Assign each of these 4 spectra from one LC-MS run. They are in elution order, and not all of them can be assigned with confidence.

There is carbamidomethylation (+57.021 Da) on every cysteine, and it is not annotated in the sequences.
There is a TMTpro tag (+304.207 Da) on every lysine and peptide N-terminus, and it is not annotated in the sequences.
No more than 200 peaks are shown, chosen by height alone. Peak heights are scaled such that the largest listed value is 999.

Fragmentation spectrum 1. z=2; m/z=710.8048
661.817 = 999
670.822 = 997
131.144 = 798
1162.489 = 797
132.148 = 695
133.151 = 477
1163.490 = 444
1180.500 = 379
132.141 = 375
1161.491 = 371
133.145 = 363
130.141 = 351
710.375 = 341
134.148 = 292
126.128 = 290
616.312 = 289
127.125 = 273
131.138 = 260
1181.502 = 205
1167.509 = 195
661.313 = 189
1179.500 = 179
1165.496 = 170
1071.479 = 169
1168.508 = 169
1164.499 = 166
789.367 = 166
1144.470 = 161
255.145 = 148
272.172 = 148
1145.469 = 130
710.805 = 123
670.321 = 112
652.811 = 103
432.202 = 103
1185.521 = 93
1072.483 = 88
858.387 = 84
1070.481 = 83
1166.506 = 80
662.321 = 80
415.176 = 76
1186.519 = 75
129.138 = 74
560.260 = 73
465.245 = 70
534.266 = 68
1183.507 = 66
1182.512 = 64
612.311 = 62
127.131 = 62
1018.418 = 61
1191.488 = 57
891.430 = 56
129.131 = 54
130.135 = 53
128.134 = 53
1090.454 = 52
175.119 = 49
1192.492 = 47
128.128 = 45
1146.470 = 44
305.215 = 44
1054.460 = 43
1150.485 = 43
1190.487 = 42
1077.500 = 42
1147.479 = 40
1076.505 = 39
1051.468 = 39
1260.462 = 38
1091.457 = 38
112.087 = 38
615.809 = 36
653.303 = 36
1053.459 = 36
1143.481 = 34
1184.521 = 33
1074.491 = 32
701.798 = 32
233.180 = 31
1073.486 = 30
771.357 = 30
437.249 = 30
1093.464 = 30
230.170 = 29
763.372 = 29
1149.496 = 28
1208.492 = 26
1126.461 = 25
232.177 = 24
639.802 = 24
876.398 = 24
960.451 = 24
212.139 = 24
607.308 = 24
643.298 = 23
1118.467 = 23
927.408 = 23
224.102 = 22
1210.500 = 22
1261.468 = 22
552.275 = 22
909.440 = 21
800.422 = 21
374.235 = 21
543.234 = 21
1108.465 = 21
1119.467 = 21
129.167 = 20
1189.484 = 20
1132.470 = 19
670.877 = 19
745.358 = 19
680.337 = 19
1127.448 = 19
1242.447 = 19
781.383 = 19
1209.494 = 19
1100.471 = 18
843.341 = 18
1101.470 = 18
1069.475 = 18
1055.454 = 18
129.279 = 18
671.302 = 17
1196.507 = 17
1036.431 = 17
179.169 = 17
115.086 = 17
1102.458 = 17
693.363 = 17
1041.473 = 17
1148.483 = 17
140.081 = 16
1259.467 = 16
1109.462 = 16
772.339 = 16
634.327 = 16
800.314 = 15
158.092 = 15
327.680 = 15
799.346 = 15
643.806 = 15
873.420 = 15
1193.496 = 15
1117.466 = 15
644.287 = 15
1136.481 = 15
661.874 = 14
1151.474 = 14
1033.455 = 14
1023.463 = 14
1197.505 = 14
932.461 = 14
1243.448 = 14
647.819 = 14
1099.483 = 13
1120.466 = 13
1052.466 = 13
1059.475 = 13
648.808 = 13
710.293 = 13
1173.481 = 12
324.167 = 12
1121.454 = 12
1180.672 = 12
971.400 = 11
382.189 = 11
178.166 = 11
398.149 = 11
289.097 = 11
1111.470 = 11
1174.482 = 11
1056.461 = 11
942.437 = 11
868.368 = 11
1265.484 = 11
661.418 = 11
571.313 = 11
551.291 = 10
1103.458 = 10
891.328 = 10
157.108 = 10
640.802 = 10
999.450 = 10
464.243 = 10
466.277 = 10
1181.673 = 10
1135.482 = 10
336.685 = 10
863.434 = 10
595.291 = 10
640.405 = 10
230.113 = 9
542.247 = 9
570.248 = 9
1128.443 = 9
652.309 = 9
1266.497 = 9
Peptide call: CS[Phospho]QTQCPR
Confidence: probable
Modifications: phosphorylation on S2 | Molecular formula: C46[13C]7H91N16[15N]2O21PS2 | Monoisotopic mass: 1419.5961 Da | Precursor mass error: -0.7 ppm | Bonds covered: 7 of 7 | Precursor neutral mass: 1419.595 Da
Assignments: {"112.087": "Imm-R-NH3", "126.128": "reporter", "127.125": "reporter", "127.131": "reporter", "128.128": "reporter", "128.134": "reporter", "129.131": "reporter", "129.138": "reporter", "130.135": "reporter", "130.141": "reporter", "131.138": "reporter", "131.144": "reporter", "132.141": "reporter", "132.148": "reporter", "133.145": "reporter", "133.151": "reporter", "134.148": "reporter", "157.108": "y1-H2O", "158.092": "y1-NH3", "175.119": "y1", "255.145": "y2-NH3", "272.172": "y2", "305.215": "tag ion", "415.176": "y3-NH3", "432.202": "y3", "437.249": "a1", "465.245": "b1", "534.266": "b2-H3PO4", "542.247": "y4-H2O", "543.234": "y4-NH3", "560.260": "y4", "643.298": "y5-H2O", "644.287": "y5-NH3", "661.313": "y5", "661.817": "p-H3PO4^2+", "662.321": "p-H3PO4^2+ isotope", "701.798": "p-H2O^2+", "710.805": "p^2+", "763.372": "b4-H3PO4", "771.357": "y6-H2O", "772.339": "y6-NH3", "789.367": "y6", "843.341": "b4-H2O", "858.387": "y7-H3PO4", "891.430": "b5-H3PO4", "971.400": "b5-H2O", "1051.468": "b6-H3PO4", "1052.466": "b6-H3PO4 isotope"}

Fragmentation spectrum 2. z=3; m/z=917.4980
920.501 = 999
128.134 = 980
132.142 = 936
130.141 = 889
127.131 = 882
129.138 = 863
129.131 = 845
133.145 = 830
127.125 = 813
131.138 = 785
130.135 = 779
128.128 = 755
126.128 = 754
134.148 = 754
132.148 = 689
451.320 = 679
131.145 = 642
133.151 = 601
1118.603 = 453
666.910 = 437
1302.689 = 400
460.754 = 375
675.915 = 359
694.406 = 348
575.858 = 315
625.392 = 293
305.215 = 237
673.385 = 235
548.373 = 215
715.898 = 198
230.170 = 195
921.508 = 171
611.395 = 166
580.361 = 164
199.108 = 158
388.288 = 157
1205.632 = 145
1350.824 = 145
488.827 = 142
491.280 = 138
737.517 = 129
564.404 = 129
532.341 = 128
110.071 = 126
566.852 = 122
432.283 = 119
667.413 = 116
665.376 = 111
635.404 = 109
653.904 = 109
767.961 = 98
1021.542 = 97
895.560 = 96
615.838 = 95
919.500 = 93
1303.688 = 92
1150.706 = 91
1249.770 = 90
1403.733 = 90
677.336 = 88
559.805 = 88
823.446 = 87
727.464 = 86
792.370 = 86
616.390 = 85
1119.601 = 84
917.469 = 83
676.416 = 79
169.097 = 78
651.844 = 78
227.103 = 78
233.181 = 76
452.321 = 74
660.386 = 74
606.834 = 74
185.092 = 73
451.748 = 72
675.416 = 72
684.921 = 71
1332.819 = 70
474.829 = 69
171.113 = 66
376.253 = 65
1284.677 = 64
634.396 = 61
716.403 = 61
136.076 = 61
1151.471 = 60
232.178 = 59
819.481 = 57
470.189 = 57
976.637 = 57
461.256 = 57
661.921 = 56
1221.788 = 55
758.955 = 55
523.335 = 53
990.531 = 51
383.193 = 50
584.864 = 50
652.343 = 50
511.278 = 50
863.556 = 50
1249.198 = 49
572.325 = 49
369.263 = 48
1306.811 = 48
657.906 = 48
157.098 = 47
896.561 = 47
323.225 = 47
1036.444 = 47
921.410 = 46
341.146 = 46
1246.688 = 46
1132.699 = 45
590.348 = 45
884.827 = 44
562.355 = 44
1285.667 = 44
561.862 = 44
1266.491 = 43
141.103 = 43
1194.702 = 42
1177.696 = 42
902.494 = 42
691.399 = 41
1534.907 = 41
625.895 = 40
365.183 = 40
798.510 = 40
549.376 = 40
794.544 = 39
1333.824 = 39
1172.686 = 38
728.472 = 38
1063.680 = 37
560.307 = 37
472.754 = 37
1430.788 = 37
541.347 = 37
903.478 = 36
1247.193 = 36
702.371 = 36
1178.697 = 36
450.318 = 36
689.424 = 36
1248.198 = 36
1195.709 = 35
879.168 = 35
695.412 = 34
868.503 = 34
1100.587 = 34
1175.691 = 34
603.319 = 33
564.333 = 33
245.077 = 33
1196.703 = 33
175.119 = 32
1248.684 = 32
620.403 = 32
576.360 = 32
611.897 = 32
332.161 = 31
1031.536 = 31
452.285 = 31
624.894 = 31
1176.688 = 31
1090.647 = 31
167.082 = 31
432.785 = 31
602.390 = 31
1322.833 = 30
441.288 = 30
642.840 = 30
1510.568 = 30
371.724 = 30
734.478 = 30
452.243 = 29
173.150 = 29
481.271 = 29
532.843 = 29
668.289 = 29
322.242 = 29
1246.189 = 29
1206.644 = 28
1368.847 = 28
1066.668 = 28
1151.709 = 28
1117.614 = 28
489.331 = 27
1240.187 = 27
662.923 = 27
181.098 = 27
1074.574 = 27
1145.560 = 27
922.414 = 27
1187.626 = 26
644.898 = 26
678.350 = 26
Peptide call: KGS[Phospho]LSSVTPSPTPENEK
Confidence: confident
Modifications: phosphorylation on S3 | Molecular formula: C98[13C]21H200N23[15N]6O41P | Monoisotopic mass: 2749.4721 Da | Precursor mass error: +0.0 ppm | Bonds covered: 14 of 16 | Precursor neutral mass: 2749.472 Da
Assignments: {"126.128": "reporter", "127.125": "reporter", "127.131": "reporter", "128.128": "reporter", "128.134": "reporter", "129.131": "reporter", "129.138": "reporter", "130.135": "reporter", "130.141": "reporter", "131.138": "reporter", "131.145": "reporter", "132.142": "reporter", "132.148": "reporter", "133.145": "reporter", "133.151": "reporter", "134.148": "reporter", "157.098": "internal-PS-CO", "167.082": "internal-PS-H2O", "171.113": "internal-TP-CO", "181.098": "internal-TP-H2O", "185.092": "internal-PS", "199.108": "internal-TP", "227.103": "internal-PE", "305.215": "tag ion", "341.146": "internal-PEN", "369.263": "b1^2+", "383.193": "internal-TPSP", "432.283": "b3-H3PO4^2+", "432.785": "b3-H3PO4^2+ isotope", "451.320": "y1", "451.748": "y5-H2O^2+", "452.243": "y5-NH3^2+", "460.754": "y5^2+", "461.256": "y5^2+ isotope", "470.189": "internal-PENE", "472.754": "b3-NH3^2+", "481.271": "b3^2+", "488.827": "b4-H3PO4^2+", "489.331": "b4-H3PO4^2+ isotope", "511.278": "y6^2+", "532.341": "b5-H3PO4^2+", "532.843": "b5-H3PO4^2+ isotope", "559.805": "y7^2+", "560.307": "y7^2+ isotope", "562.355": "y2-H2O", "572.325": "b5-H2O^2+", "575.858": "b6-H3PO4^2+", "576.360": "b6-H3PO4^2+ isotope", "580.361": "y2", "603.319": "y8^2+", "615.838": "b6-H2O^2+", "625.392": "b7-H3PO4^2+", "625.895": "b7-H3PO4^2+ isotope", "642.840": "y9-H2O^2+", "651.844": "y9^2+", "652.343": "y9^2+ isotope", "665.376": "b7-H2O^2+", "668.289": "internal-PTPENE", "675.915": "b8-H3PO4^2+", "676.416": "b8-H3PO4^2+ isotope", "694.406": "y3", "695.412": "y3 isotope", "702.371": "y10^2+", "715.898": "b8-H2O^2+", "716.403": "b8-H2O^2+ isotope", "737.517": "b1", "767.961": "b10-H3PO4^2+", "794.544": "b2", "823.446": "y4", "863.556": "b3-H3PO4", "902.494": "y5-H2O", "903.478": "y5-NH3", "920.501": "y5", "921.508": "y5 isotope", "976.637": "b4-H3PO4", "1021.542": "y6", "1063.680": "b5-H3PO4", "1100.587": "y7-H2O", "1118.603": "y7", "1119.601": "y7 isotope", "1150.706": "b6-H3PO4", "1151.709": "b6-H3PO4 isotope", "1187.626": "y8-H2O", "1205.632": "y8", "1206.644": "y8 isotope", "1248.684": "b6", "1249.770": "b7-H3PO4", "1284.677": "y9-H2O", "1302.689": "y9", "1303.688": "y9 isotope", "1350.824": "b8-H3PO4", "1403.733": "y10", "1430.788": "b8-H2O", "1534.907": "b10-H3PO4"}

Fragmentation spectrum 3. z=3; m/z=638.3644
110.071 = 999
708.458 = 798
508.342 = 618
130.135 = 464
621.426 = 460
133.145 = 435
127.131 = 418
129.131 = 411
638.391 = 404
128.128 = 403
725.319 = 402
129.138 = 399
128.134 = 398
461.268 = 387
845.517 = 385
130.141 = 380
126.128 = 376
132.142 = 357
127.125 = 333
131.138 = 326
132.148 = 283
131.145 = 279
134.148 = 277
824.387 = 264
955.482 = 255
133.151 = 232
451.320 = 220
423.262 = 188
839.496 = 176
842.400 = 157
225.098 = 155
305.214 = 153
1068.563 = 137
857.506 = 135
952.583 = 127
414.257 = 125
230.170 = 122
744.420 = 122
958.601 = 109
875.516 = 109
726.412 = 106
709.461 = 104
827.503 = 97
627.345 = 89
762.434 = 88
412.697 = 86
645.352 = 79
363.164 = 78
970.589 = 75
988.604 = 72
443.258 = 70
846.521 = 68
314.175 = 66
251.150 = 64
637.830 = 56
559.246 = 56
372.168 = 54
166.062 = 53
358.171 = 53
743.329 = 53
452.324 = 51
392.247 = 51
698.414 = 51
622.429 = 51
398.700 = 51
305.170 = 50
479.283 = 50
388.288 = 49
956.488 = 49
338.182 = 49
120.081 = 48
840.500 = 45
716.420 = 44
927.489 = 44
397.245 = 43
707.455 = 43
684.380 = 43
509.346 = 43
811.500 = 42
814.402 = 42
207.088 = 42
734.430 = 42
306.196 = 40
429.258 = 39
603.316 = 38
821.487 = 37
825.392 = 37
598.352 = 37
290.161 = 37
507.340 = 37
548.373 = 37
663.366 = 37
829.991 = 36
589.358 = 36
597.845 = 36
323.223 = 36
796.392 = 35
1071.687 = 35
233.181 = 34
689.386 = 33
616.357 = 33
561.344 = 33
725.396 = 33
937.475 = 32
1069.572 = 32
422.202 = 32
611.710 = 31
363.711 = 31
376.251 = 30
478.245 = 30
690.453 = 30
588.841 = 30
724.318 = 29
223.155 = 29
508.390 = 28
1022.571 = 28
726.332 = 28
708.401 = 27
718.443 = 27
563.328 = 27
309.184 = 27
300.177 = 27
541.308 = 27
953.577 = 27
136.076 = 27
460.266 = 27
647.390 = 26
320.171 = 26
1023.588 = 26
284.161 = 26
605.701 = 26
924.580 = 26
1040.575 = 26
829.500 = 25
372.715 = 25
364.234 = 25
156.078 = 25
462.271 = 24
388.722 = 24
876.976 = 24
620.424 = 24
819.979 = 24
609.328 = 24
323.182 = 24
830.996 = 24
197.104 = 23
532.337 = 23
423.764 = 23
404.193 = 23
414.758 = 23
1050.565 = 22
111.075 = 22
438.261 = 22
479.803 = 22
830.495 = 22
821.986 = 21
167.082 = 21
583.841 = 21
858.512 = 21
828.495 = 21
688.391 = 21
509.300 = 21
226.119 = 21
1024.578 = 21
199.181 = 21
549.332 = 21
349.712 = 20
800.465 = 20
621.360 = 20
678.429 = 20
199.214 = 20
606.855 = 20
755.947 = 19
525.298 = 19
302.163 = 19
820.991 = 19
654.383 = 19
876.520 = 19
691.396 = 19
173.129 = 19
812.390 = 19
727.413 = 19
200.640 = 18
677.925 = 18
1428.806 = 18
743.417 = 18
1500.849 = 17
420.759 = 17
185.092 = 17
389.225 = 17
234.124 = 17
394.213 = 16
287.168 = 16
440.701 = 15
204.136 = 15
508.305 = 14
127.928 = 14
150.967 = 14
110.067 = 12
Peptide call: SS[Phospho]PSVLIHSLGK
Confidence: confident
Modifications: phosphorylation on S2 | Molecular formula: C70[13C]14H144N17[15N]4O26P | Monoisotopic mass: 1912.0680 Da | Precursor mass error: +1.8 ppm | Bonds covered: 10 of 11 | Precursor neutral mass: 1912.071 Da
Assignments: {"110.071": "Imm-H", "111.075": "Imm-H isotope", "126.128": "reporter", "127.125": "reporter", "127.131": "reporter", "128.128": "reporter", "128.134": "reporter", "129.131": "reporter", "129.138": "reporter", "130.135": "reporter", "130.141": "reporter", "131.138": "reporter", "131.145": "reporter", "132.142": "reporter", "132.148": "reporter", "133.145": "reporter", "133.151": "reporter", "134.148": "reporter", "167.082": "internal-PS-H2O", "185.092": "internal-PS", "197.104": "internal-HS-CO", "207.088": "internal-HS-H2O", "223.155": "internal-IH-CO", "225.098": "internal-HS", "251.150": "internal-IH", "284.161": "internal-PSV", "305.214": "tag ion", "320.171": "internal-IHS-H2O", "338.182": "internal-IHS", "364.234": "internal-LIH", "392.247": "b1", "397.245": "internal-PSVL", "414.257": "y5-H2O^2+", "414.758": "y5-H2O^2+ isotope", "423.262": "y5^2+", "423.764": "y5^2+ isotope", "451.320": "y1", "452.324": "y1 isotope", "461.268": "b2-H3PO4", "462.271": "b2-H3PO4 isotope", "479.803": "y6^2+", "508.342": "y2", "509.346": "y2 isotope", "559.246": "b2", "597.845": "b9-H3PO4^2+", "598.352": "b9-H3PO4^2+ isotope", "603.316": "b8^2+", "605.701": "p-H3PO4^3+", "621.426": "y3", "622.429": "y3 isotope", "645.352": "b4-H3PO4", "647.390": "internal-PSVLIH", "654.383": "b10-H3PO4^2+", "677.925": "y10^2+", "678.429": "y10^2+ isotope", "690.453": "y4-H2O", "708.458": "y4", "709.461": "y4 isotope", "725.319": "b4-H2O", "743.329": "b4", "744.420": "b5-H3PO4", "814.402": "a5", "824.387": "b5-H2O", "825.392": "b5-H2O isotope", "827.503": "y5-H2O", "828.495": "y5-NH3", "842.400": "b5", "845.517": "y5", "846.521": "y5 isotope", "857.506": "b6-H3PO4", "858.512": "b6-H3PO4 isotope", "927.489": "a6", "937.475": "b6-H2O", "955.482": "b6", "956.488": "b6 isotope", "958.601": "y6", "970.589": "b7-H3PO4", "1040.575": "a7", "1050.565": "b7-H2O", "1068.563": "b7", "1069.572": "b7 isotope", "1071.687": "y7"}

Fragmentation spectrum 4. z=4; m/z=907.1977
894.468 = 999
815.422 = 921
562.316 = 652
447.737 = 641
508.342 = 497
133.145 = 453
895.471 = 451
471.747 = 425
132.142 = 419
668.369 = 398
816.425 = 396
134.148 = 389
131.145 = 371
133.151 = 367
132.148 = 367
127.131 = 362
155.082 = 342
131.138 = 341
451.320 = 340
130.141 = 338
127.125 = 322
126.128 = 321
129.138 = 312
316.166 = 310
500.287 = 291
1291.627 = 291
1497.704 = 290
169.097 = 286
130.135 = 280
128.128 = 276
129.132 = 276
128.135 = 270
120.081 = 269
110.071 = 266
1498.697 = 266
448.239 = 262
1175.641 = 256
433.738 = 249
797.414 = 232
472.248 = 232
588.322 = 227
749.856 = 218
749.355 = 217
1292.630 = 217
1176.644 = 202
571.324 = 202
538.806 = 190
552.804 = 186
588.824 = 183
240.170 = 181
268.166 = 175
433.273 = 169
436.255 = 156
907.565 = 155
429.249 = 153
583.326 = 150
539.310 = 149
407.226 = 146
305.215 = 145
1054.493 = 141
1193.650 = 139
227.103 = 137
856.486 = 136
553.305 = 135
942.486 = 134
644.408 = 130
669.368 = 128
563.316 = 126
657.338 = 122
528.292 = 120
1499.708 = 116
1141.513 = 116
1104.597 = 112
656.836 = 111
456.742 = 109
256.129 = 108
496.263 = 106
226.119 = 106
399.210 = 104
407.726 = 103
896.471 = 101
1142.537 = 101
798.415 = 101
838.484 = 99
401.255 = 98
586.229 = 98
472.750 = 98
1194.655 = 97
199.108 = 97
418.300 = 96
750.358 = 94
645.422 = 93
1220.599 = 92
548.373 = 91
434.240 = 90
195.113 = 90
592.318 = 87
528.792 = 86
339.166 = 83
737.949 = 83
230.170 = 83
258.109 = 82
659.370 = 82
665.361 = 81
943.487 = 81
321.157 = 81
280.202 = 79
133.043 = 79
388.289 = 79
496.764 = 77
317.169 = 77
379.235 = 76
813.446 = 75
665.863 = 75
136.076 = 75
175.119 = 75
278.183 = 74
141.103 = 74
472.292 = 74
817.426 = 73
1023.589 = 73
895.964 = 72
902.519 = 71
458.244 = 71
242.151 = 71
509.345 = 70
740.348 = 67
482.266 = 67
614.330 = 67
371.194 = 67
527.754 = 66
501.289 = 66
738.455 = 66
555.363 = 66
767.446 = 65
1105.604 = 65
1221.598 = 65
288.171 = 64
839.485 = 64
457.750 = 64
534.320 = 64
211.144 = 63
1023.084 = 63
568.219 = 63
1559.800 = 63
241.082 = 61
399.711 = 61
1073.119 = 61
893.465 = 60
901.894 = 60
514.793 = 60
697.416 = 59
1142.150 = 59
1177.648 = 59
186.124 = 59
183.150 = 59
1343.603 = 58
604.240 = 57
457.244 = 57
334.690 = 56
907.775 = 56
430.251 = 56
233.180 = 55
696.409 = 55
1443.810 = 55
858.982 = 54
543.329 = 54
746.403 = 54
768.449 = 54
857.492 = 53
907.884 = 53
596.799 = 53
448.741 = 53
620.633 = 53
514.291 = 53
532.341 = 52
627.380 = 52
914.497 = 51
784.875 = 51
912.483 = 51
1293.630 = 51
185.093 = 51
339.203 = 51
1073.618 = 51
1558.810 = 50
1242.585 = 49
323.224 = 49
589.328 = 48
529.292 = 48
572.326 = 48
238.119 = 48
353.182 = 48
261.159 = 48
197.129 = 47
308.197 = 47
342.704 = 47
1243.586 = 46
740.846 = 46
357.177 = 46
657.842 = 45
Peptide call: QEPSS[Phospho]PPLAPGLPAFLAAPGTTSCPECGK
Confidence: likely
Other possibilities: QEPS[Phospho]SPPLAPGLPAFLAAPGTTSCPECGK, unlikely
The fragments leave the site open.
Precursor neutral mass: 3624.762 Da
Assignments under the best match: {"120.081": "Imm-F", "126.128": "reporter", "127.125": "reporter", "127.131": "reporter", "128.128": "reporter", "128.135": "reporter", "129.132": "reporter", "129.138": "reporter", "130.135": "reporter", "130.141": "reporter", "131.138": "reporter", "131.145": "reporter", "132.142": "reporter", "132.148": "reporter", "133.043": "Imm-C(cam)", "133.145": "reporter", "133.151": "reporter", "134.148": "reporter", "141.103": "internal-AP-CO", "155.082": "internal-PG", "169.097": "internal-AP", "183.150": "internal-PL-CO", "185.093": "internal-PS", "195.113": "internal-PP", "199.108": "internal-EP-CO", "211.144": "internal-PL", "226.119": "internal-APG", "227.103": "internal-EP", "238.119": "internal-PGT-H2O", "256.129": "internal-PGT", "261.159": "internal-FL", "268.166": "internal-PGL", "305.215": "tag ion", "308.197": "internal-PPL", "316.166": "internal-PAF", "317.169": "internal-PAF isotope", "334.690": "y3^2+", "339.203": "internal-LAPG", "357.177": "internal-PGTT", "379.235": "internal-PPLA", "399.210": "y4^2+", "399.711": "y4^2+ isotope", "429.249": "internal-LPAF", "430.251": "internal-LPAF isotope", "433.273": "b1", "436.255": "internal-PLAPG", "447.737": "y5^2+", "448.239": "y5^2+ isotope", "448.741": "y5^2+ 2nd isotope", "451.320": "y1", "500.287": "internal-PAFLA", "501.289": "internal-PAFLA isotope", "508.342": "y2", "509.345": "y2 isotope", "527.754": "y6^2+", "534.320": "a2", "562.316": "b2", "563.316": "b2 isotope", "571.324": "internal-PAFLAA", "572.326": "internal-PAFLAA isotope", "583.326": "internal-PGLPAF", "604.240": "internal-PGTTSC", "659.370": "b3", "668.369": "y3", "669.368": "y3 isotope", "740.348": "y11-H2O^2+", "740.846": "y11-H2O^2+ isotope", "746.403": "b4", "749.355": "y11^2+", "749.856": "y11^2+ isotope", "750.358": "y11^2+ 2nd isotope", "784.875": "y12^2+", "797.414": "y4", "798.415": "y4 isotope", "815.422": "b5-H3PO4", "816.425": "b5-H3PO4 isotope", "817.426": "b5-H3PO4 2nd isotope", "894.468": "y5", "895.471": "y5 isotope", "896.471": "y5 2nd isotope", "912.483": "b6-H3PO4", "1054.493": "y6", "1193.650": "b9-H3PO4", "1194.655": "b9-H3PO4 isotope", "1220.599": "b8", "1221.598": "b8 isotope", "1242.585": "y8", "1243.586": "y8 isotope", "1291.627": "b9", "1292.630": "b9 isotope", "1293.630": "b9 2nd isotope", "1497.704": "y11", "1498.697": "y11 isotope", "1499.708": "y11 2nd isotope"}

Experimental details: This sample is of Homo sapiens origin. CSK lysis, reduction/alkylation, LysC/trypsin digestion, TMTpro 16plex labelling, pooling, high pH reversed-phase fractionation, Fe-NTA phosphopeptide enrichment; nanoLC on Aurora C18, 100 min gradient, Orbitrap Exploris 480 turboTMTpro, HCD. Experimental condition: strain: HEC-50B; material: cells; time: 12 days culture; extract: phosphopeptides (Fe-NTA enrichment); mixed conditions: wild type and MAPK14 knockout, 2D monolayer and 3D spheroid; fraction: 4. The proteins underwent trypsin digestion. Fragmentation by HCD; spectra measured on Orbitrap Exploris 480.